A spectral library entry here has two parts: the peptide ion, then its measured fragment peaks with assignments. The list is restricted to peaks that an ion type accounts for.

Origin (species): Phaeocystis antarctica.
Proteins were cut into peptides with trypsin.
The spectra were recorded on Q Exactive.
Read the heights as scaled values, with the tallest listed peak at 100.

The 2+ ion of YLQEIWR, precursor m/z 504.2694
84.045 / 8% (imm. E-H2O)
86.097 / 100% (imm. L/I)
101.071 / 10% (imm. Q)
102.055 / 1% (imm. E)
112.087 / 1% (imm. R-NH3)
136.076 / 54% (imm. Y)
158.092 / 1% (y1-NH3)
159.091 / 6% (imm. W)
175.119 / 22% (y1)
242.149 / 1% (int(LQ))
249.159 / 21% (a2)
258.109 / 1% (int(QE))
277.154 / 1% (b2)
344.171 / 1% (y2-NH3)
357.190 / 5% (y5-H2O^2+)
361.197 / 5% (y2)
474.283 / 6% (y3)
603.324 / 8% (y4)
714.352 / 6% (y5-NH3)
731.382 / 15% (y5)
844.466 / 3% (y6)
Match probability: 0.99

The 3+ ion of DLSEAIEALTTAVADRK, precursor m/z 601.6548
129.102 / 28% (y1-H2O)
130.085 / 3% (y1-NH3)
147.112 / 10% (y1)
157.132 / 12% (int(AI-CO))
171.112 / 4% (int(AV))
173.091 / 2% (int(TA))
185.127 / 10% (int(AI))
189.086 / 5% (int(SE-CO))
197.128 / 4% (int(LT-H2O))
201.085 / 6% (int(EA))
201.122 / 100% (a2)
215.138 / 11% (int(LT))
217.081 / 19% (int(SE))
229.117 / 18% (b2)
243.132 / 10% (int(IE))
288.116 / 24% (int(SEA))
298.138 / 5% (b3-H2O)
303.212 / 10% (y2)
314.170 / 11% (int(EAI))
373.206 / 3% (int(TTAV))
401.200 / 4% (int(LSEA))
489.275 / 5% (y4)
587.821 / 5% (y11^2+)
588.340 / 11% (y5)
659.389 / 9% (y6)
760.424 / 16% (y7)
861.472 / 29% (y8)
974.568 / 5% (y9)
1045.598 / 15% (y10)
1174.631 / 16% (y11)
Match probability: 0.99